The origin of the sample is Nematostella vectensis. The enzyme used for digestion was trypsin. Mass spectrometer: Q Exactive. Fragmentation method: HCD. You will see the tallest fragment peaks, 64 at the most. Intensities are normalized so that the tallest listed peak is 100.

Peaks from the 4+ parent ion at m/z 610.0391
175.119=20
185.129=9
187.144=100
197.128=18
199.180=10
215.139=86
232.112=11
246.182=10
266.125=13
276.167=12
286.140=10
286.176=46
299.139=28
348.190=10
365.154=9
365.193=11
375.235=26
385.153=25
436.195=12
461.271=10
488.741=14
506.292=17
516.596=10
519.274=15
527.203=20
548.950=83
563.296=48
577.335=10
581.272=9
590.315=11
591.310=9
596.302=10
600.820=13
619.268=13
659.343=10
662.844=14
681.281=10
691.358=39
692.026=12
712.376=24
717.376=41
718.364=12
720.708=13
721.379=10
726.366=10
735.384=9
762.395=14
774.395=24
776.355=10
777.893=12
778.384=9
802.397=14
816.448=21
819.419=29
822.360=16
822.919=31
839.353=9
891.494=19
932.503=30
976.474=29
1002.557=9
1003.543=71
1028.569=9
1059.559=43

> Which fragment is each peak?
175.12 → y1+
276.17 → y2+
375.24 → y3+
563.30 → y5+
691.36 → y6+
762.40 → y7+
1059.56 → y10+
662.84 → y13++
712.38 → y14++
527.20 → b5+
681.28 → b7+

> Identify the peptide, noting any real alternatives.
C(+57.02)GTHAPGWM(+15.99)VGAHPTVAQGMVTR
Chance of being right: 95%

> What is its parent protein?
UMOD/GP2/OIT3-like D8C domain-containing protein (NEMVEDRAFT_v1g239786, A7RPI5), residues 101 to 123; the same sequence is also encoded elsewhere (other genes: 2).

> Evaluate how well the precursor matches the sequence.
Calculation gives m/z 610.0385, hence an error of +1.0 ppm.

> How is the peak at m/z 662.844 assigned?
The ion y13++ gives the peak at m/z 662.844; it corresponds to the last 13 residues (GAHPTVAQGMVTR), charge 2+.

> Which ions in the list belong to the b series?
b5 and b7.